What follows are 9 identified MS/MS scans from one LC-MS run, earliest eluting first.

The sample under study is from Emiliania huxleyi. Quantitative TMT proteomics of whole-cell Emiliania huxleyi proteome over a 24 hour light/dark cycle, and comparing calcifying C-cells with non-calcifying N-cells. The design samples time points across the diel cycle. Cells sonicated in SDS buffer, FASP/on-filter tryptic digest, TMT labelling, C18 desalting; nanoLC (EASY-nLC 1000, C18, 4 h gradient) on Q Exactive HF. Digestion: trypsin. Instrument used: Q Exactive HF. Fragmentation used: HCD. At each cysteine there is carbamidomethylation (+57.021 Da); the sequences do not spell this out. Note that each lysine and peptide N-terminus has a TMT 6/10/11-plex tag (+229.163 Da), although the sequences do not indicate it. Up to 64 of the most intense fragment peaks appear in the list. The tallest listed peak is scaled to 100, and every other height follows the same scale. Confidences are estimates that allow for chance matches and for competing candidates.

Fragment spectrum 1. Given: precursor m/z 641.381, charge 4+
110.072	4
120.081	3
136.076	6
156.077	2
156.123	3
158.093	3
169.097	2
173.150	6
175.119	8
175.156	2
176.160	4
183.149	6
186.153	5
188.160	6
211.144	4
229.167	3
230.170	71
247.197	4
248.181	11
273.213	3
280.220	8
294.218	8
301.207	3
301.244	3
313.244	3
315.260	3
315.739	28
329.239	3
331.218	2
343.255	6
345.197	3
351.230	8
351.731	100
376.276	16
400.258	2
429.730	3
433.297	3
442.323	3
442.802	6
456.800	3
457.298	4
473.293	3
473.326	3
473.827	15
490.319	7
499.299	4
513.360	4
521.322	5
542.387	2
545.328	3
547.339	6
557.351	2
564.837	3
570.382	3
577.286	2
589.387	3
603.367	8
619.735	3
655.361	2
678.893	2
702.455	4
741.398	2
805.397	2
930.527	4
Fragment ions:
- b2++, 351.731
- tag ion, 230.170
- y1, 376.276
- y4++, 473.827
- y7++, 603.367
- b1++, 294.218
- y2, 490.319
- b5++, 521.322
- b2, 702.455
- b4++ isotope, 457.298
- y13++, 930.527
- b6++, 564.837
- y2-NH3, 473.293
- b4++, 456.800
- y3, 589.387
- b8++, 678.893
- b3++, 400.258
Ranked matches:
#1 KDPLESIDSGDKVNK at M+1: firm, 99%
Mods: only the fixed ones; Theoretical neutral mass: 2560.4884 Da; Explained intensity: 55%

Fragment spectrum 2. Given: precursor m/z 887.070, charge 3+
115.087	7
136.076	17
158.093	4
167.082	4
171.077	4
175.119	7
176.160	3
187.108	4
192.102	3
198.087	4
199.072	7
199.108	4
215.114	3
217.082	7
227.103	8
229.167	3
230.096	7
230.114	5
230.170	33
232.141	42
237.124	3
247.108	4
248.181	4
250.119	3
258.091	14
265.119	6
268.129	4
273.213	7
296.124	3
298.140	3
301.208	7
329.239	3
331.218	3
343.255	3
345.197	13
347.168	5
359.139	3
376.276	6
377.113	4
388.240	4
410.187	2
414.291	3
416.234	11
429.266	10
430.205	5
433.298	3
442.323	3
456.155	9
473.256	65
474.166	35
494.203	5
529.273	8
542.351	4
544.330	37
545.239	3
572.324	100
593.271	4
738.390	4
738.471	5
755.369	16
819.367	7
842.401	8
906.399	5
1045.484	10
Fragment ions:
- b4, 572.324
- b3, 473.256
- y2, 232.141
- a4, 544.330
- int PCTD, 474.166
- tag ion, 230.170
- imm Y, 136.076
- y7-CH4SO, 755.369
- int PC, 258.091
- b1, 345.197
- b2, 416.234
- b8, 1045.484
- int PE, 227.103
- y5-CH4SO, 529.273
- y8-CH4SO, 842.401
- int PC-CO, 230.096
- int TD, 217.082
- int TD-H2O, 199.072
- y7, 819.367
- y1, 175.119
- int YT, 265.119
- int TQ, 230.114
- y4, 494.203
- y3, 347.168
- y4-CH4SO, 430.205
- y8, 906.399
- int VS, 187.108
- int PE-CO, 199.108
- y5, 593.271
- int YT-H2O, 247.108
- y1-NH3, 158.093
- a2, 388.240
- int CTD, 377.113
- int PCT, 359.139
- y2-NH3, 215.114
- int YT-CO, 237.124
- y7++, 410.187
Ranked matches:
#1 DAGVPCTDVSEYTQSPEVM(+15.99)DGR at M+1: firm, 99%
Mods: oxidation on M19; Theoretical neutral mass: 2657.1788 Da; Explained intensity: 82%

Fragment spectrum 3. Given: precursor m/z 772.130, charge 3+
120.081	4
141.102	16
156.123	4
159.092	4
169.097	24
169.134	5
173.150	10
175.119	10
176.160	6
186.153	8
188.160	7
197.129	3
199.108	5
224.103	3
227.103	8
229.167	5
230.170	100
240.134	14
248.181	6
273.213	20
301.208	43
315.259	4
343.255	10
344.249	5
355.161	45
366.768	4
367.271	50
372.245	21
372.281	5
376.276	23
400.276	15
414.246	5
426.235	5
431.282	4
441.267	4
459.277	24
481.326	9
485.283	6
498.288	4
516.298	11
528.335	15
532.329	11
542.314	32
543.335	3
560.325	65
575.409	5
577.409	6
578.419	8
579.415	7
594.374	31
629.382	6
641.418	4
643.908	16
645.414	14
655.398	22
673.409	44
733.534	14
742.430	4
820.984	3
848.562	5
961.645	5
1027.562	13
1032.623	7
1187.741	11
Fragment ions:
- tag ion, 230.170
- b4, 560.325
- y2++, 367.271
- int PAAD, 355.161
- b5, 673.409
- b1, 301.208
- b4-H2O, 542.314
- y6++, 594.374
- int PA, 169.097
- b3, 459.277
- y1, 376.276
- b5-H2O, 655.398
- b2, 372.245
- a1, 273.213
- y7++, 643.908
- int PA-CO, 141.102
- int PAA, 240.134
- a5, 645.414
- y2, 733.534
- b9, 1027.562
- a4, 532.329
- y6, 1187.741
- y4++, 481.326
- int PE, 227.103
- int PE-CO, 199.108
- y4, 961.645
- a2, 344.249
- y3, 848.562
- int VP-CO, 169.134
- b3-H2O, 441.267
- a3, 431.282
- y11++, 820.984
- int VP, 197.129
Ranked matches:
#1 AASTIPAADVPELDKK at M+1: firm, 99%
Mods: only the fixed ones; Theoretical neutral mass: 2312.3560 Da; Explained intensity: 78%

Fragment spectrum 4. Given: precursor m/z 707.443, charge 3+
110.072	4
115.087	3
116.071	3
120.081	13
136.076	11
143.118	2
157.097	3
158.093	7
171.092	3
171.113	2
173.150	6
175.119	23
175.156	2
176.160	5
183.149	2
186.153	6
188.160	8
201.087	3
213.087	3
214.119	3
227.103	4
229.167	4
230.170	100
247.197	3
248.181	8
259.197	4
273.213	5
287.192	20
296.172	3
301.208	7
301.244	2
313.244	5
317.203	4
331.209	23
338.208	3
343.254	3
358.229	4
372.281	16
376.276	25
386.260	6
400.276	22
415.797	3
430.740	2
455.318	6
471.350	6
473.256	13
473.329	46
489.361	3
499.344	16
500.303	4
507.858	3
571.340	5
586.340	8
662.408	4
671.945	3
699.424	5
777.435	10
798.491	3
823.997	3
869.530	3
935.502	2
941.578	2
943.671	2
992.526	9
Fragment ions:
- tag ion, 230.170
- y2, 473.329
- y1, 376.276
- b2, 400.276
- b1, 287.192
- b3, 499.344
- a2, 372.281
- imm Y, 136.076
- b5, 777.435
- b8, 992.526
- y2-H2O, 455.318
- a3, 471.350
- a1, 259.197
- b4, 662.408
- y9++, 671.945
- b12++, 823.997
- y5++, 507.858
- y3++, 415.797
- y4, 943.671
- b7, 935.502
Ranked matches:
#1 GIVYDTGGLALKPK at M+1: firm, 99%
Mods: only the fixed ones; Theoretical neutral mass: 2118.3021 Da; Explained intensity: 57%

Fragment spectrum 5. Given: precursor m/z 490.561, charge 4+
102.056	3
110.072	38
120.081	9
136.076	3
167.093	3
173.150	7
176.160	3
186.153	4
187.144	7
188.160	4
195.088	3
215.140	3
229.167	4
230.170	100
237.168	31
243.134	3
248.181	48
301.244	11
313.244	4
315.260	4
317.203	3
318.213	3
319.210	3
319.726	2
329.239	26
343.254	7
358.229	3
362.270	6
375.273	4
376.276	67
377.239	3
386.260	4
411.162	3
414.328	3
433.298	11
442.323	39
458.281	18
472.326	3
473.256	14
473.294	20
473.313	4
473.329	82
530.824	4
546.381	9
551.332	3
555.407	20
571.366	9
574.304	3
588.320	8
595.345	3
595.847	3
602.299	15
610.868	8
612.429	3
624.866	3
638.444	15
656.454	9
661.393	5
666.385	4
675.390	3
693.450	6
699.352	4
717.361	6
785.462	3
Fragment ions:
- tag ion, 230.170
- y2, 473.329
- y1, 376.276
- b2, 442.323
- y2++, 237.168
- b1, 329.239
- b3, 555.407
- int DK, 473.294
- b4-H2O, 638.444
- a1, 301.244
- b4, 656.454
- int DKD, 588.320
- int LT-CO, 187.144
- int EDKD, 717.361
- y5++, 530.824
- y4++, 473.313
- imm E, 102.056
- int LT, 215.140
- a2, 414.328
- y6++ isotope, 595.847
- y6++, 595.345
- int LE, 243.134
Ranked matches:
#1 VLLTLEDKDPK at M+1: firm, 99%
Mods: only the fixed ones; Theoretical neutral mass: 1957.2068 Da; Explained intensity: 61%

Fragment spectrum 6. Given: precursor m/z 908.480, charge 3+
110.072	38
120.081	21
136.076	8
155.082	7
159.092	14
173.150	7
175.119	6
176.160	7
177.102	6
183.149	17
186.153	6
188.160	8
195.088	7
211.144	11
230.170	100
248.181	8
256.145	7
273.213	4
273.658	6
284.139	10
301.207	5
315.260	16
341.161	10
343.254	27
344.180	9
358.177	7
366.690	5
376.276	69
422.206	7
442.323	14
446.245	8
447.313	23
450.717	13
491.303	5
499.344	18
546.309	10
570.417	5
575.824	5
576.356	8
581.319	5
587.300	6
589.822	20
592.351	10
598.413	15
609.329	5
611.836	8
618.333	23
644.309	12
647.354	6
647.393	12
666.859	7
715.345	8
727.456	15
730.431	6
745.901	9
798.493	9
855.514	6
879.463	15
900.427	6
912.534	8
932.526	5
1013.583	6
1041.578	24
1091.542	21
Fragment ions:
- tag ion, 230.170
- y1, 376.276
- imm H, 110.072
- b1, 343.254
- b9, 1041.578
- b11++, 618.333
- y8, 1091.542
- b10++, 589.822
- b3, 499.344
- int LP-CO, 183.149
- a1, 315.260
- b4, 598.413
- y6, 879.463
- b5, 727.456
- b2, 442.323
- imm W, 159.092
- int LP, 211.144
- int PW, 284.139
- int GPW, 341.161
- y3, 592.351
- b6, 798.493
- b8, 912.534
- int PW-CO, 256.145
- int HG, 195.088
- int GP, 155.082
- b12++, 666.859
- b7, 855.514
- a9, 1013.583
- b11-H2O++, 609.329
- y2, 491.303
- a4, 570.417
Ranked matches:
#1 IVGVEAGGEHGPWLPDGTETDK at M+1: firm, 99%
Mods: only the fixed ones; Theoretical neutral mass: 2721.4016 Da; Explained intensity: 68%

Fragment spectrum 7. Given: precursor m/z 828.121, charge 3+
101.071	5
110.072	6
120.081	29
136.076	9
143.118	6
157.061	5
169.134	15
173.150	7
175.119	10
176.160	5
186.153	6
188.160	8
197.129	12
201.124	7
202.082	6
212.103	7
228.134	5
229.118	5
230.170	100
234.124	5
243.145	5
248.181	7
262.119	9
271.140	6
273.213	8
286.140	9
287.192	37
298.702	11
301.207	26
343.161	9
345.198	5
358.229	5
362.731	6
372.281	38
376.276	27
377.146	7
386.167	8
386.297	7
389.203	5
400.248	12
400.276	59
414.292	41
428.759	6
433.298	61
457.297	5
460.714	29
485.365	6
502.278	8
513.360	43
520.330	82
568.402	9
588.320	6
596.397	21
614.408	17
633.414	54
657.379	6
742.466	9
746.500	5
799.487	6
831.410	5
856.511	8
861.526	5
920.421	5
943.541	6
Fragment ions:
- tag ion, 230.170
- y3, 520.330
- y2, 433.298
- y4, 633.414
- b3, 513.360
- b2, 414.292
- imm F, 120.081
- y1, 376.276
- b1, 301.207
- b4-H2O, 596.397
- b4, 614.408
- int NDI, 343.161
- int NF, 262.119
- b5, 742.466
- a1, 273.213
- b7, 856.511
- a2, 386.297
- int VT, 201.124
- int FND, 377.146
- b6, 799.487
- int SN, 202.082
- a3, 485.365
- b8, 943.541
- int DI, 229.118
- int NF-CO, 234.124
- y5, 746.500
- imm Q, 101.071
- y6, 861.526
Ranked matches:
#1 ALVTQGGSSAGSNFNDIISGK at M+1: firm, 98%
Mods: only the fixed ones; Theoretical neutral mass: 2480.3277 Da; Explained intensity: 61%

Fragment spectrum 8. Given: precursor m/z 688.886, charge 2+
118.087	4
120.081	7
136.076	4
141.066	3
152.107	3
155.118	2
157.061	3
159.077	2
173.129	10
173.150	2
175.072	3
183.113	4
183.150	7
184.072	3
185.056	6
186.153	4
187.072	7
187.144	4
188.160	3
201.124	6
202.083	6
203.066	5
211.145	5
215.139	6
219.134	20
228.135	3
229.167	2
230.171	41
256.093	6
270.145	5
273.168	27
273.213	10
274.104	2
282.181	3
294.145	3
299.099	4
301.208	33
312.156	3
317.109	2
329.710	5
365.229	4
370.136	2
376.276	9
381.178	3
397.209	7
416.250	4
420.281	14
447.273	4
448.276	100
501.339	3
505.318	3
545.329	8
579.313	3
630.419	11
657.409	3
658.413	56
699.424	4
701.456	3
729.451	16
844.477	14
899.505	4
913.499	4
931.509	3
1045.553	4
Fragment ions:
- b2, 448.276
- b4, 658.413
- tag ion, 230.171
- b1, 301.208
- y2, 219.134
- b5, 729.451
- b6, 844.477
- a2, 420.281
- a4, 630.419
- a1, 273.213
- b3, 545.329
- int AD, 187.072
- int PL-CO, 183.150
- imm F, 120.081
- int PLAD, 397.209
- int SN, 202.083
- int ADS-H2O, 256.093
- int DS-H2O, 185.056
- y2-H2O, 201.124
- int LT, 215.139
- int PL, 211.145
- int DS, 203.066
- int DSN-H2O, 299.099
- b7-H2O, 913.499
- b8, 1045.553
- int LT-CO, 187.144
- y1, 118.087
- int DS-CO, 175.072
- a5, 701.456
- int NL, 228.135
- int PLA, 282.181
- int SN-H2O, 184.072
- b7, 931.509
- int AD-CO, 159.077
- int ADS, 274.104
- int DSN, 317.109
Ranked matches:
#1 AFPLADSNLTV: firm, 99%
Mods: only the fixed ones; Theoretical neutral mass: 1375.7550 Da; Explained intensity: 77%

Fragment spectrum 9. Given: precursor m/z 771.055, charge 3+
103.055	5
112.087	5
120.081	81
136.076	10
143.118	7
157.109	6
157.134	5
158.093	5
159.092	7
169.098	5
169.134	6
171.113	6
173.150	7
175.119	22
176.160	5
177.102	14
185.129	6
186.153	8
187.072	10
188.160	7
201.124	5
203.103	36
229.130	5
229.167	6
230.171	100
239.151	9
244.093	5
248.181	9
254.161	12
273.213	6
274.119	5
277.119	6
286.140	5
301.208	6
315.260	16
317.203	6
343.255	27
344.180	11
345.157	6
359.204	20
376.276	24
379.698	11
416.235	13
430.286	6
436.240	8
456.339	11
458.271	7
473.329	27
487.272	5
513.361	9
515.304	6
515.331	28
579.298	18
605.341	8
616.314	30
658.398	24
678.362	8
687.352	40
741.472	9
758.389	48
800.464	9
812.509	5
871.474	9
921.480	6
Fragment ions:
- tag ion, 230.171
- imm F, 120.081
- b6, 758.389
- b5, 687.352
- y2, 203.103
- b4, 616.314
- y3, 359.204
- b2, 416.235
- b7, 871.474
- y5, 605.341
- y4, 458.271
- b1, 301.208
- y9, 921.480
- a1, 273.213
- b3, 487.272
- int ADG, 244.093
- imm R-NH3, 112.087
Ranked matches:
#1 ADAEAAIADGFEGASTFVRPS: firm, 99%
Mods: only the fixed ones; Theoretical neutral mass: 2310.1331 Da; Explained intensity: 48%